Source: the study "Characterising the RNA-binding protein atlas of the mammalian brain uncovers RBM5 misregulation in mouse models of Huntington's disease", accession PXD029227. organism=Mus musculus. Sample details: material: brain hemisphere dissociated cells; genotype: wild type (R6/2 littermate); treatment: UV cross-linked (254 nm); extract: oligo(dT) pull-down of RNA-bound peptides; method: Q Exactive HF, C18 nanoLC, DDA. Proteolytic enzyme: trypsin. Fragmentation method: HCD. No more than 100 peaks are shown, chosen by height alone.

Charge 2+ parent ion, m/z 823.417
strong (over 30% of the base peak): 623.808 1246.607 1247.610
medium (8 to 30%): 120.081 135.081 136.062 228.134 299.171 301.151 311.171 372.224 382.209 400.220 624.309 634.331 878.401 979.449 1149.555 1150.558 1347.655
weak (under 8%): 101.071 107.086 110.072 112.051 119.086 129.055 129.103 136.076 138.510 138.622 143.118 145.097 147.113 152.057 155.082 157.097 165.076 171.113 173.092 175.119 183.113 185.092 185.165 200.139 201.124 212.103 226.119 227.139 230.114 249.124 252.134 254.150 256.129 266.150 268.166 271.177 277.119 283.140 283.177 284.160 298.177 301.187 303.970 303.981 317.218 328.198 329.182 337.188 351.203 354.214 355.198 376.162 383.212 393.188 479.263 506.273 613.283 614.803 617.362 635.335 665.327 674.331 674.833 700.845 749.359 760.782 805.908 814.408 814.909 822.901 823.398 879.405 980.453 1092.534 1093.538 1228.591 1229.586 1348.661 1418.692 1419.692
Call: AGVATPGLTEDQLW(diox)R (90%)
Mods: dioxidation on W14 | Theoretical neutral mass: 1644.8107 Da | Bond coverage: 12 of 14 | Source protein: Sideroflexin-3 (Sfxn3, Q91V61) | Observed mass: 1644.819 Da
Peak annotations: 175.119 = y1, 393.188 = y2, 506.273 = y3, 634.331 = y4, 749.359 = y5, 878.401 = y6, 979.449 = y7, 1092.534 = y8, 1149.555 = y9, 1246.607 = y10, 623.808 = y10^2, 1347.655 = y11, 674.331 = y11^2, 1418.692 = y12, 228.134 = b3, 299.171 = b4, 400.220 = b5, 376.162 = y2-NH3, 1228.591 = y10-H2O, 1229.586 = y10-NH3, 614.803 = y10-H2O^2, 665.327 = y11-H2O^2, 700.845 = y12-H2O^2, 382.209 = b5-H2O, 479.263 = b6-H2O, 101.071 = a2, 200.139 = a3, 271.177 = a4, 372.224 = a5, 814.408 = parent-H2O^2, 129.103 = GV-CO internal, 143.118 = VA-CO internal, 145.097 = AT-CO internal, 155.082 = PG internal, 157.097 = GV internal, 171.113 = VA internal, 173.092 = AT internal, 256.129 = TPG internal, 268.166 = PGL internal, 329.182 = GVAT internal, 613.283 = PGLTED internal, 383.212 = b5-H2O isotope, 624.309 = y10^2 isotope, 635.335 = y4 isotope, 674.833 = y11^2 isotope, 814.909 = parent-H2O^2 isotope, 879.405 = y6 isotope, 980.453 = y7 isotope, 1093.538 = y8 isotope, 1150.558 = y9 isotope, 1247.610 = y10 isotope, 1348.661 = y11 isotope, 1419.692 = y12 isotope